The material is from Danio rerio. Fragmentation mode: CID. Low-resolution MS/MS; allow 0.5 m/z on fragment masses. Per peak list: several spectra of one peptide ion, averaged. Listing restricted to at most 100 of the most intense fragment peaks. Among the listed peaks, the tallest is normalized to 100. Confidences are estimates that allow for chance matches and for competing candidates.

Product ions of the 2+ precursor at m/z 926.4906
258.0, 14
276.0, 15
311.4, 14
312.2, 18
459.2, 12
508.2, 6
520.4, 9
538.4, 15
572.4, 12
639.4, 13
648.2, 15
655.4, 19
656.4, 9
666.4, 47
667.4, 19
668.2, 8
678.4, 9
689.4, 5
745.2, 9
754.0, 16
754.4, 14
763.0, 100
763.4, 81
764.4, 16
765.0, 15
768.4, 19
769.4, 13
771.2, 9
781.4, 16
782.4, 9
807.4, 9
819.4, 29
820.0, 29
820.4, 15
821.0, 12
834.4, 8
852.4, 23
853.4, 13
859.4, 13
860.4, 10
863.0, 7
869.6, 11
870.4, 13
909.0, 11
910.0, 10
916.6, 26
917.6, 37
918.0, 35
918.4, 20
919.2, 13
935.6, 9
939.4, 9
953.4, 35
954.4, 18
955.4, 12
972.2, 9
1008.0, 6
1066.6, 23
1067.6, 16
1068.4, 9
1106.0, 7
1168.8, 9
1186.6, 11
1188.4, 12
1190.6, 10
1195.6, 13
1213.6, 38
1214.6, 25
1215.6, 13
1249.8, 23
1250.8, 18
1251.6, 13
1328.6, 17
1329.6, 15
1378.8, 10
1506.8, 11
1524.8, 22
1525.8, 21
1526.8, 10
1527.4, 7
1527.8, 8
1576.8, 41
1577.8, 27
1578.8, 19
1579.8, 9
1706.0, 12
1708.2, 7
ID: ITLPVDFITADKFDEK [0.99]
Modifications: none | Molecular formula: C86H134N18O27 | Cleavages seen: 11 of 15 | Stretches of unproven order: I1-T2, P4-V5, K12-D14
Assignments:
m/z 276.0: y2
m/z 639.4: b6
m/z 666.4: y5
m/z 667.4: y5 M+1
m/z 763.0: y13²⁺
m/z 768.4: b7-H2O
m/z 781.4: y6
m/z 782.4: y6 M+1
m/z 819.4: y14²⁺
m/z 834.4: y7-H2O
m/z 852.4: y7
m/z 853.4: y7 M+1
m/z 917.6: p-H2O²⁺
m/z 953.4: y8
m/z 954.4: y8 M+1
m/z 1066.6: y9
m/z 1067.6: y9 M+1
m/z 1186.6: b11
m/z 1195.6: y10-H2O
m/z 1213.6: y10
m/z 1214.6: y10 M+1
m/z 1328.6: y11
m/z 1329.6: y11 M+1
m/z 1524.8: y13
m/z 1525.8: y13 M+1
m/z 1576.8: b14
m/z 1577.8: b14 M+1
m/z 1706.0: b15